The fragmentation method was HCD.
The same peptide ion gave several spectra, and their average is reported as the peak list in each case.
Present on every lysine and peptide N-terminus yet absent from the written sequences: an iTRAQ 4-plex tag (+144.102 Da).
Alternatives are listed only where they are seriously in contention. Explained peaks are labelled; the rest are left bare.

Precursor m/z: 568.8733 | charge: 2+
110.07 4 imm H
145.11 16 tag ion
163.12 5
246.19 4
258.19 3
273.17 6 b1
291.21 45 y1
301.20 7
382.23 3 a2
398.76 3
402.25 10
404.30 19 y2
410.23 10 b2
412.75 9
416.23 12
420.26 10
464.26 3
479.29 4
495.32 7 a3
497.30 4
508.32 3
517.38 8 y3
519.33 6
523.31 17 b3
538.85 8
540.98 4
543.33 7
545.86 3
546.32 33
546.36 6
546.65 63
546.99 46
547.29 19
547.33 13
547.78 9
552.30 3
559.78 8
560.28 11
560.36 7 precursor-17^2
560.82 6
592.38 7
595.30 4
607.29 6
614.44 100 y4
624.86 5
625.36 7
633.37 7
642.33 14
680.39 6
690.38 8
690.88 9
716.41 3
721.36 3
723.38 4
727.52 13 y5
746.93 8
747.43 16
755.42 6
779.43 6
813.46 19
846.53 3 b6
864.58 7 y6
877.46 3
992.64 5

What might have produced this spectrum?
QHLPLIK
Assignment confidence: 99%